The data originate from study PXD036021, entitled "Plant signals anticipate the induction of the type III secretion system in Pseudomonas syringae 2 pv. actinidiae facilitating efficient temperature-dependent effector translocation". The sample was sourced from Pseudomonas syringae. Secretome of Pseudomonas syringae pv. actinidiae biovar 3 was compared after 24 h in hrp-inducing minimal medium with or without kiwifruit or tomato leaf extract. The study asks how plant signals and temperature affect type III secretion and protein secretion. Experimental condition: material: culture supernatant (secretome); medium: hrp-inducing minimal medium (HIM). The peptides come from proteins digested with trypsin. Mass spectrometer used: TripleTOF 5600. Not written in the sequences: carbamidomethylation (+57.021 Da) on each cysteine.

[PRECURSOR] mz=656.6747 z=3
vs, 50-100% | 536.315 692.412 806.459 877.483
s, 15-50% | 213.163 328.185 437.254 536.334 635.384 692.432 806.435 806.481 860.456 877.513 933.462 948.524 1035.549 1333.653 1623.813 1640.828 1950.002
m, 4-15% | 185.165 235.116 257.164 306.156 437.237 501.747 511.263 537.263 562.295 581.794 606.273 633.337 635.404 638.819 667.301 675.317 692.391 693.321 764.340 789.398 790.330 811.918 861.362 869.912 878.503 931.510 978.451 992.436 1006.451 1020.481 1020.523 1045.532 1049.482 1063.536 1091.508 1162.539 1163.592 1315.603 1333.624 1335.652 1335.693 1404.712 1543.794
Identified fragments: a2 185.165, b2 213.163, y2-NH3 257.164, int PHA 306.156, b3 328.185, y3 437.254, b9-H2O(2+) 501.747, y4 536.315, b10-H2O(2+) 537.263, b5 562.295, b11(2+) 581.794, b6 633.337, y5 635.384, b12(2+) 638.819, y6 692.412, y7 806.459, y15-H2O(2+) 811.918, y8-NH3 860.456, y16-NH3(2+) 869.912, y8 877.483, y9-NH3 931.510, b8 933.462, y9 948.524, b9 1020.481, y10 1035.549, a10 1063.536, b10 1091.508, b13-H2O 1315.603, b13 1333.624, y12 1335.693, y14 1543.794, y15-NH3 1623.813, y15 1640.828
Interpretation: IVDPHAWNSAANGVVYVR
Posterior probability: 0.99
Modified residues: none
Mass error: +0.5 ppm
Backbone bonds with an ion: 13 of 17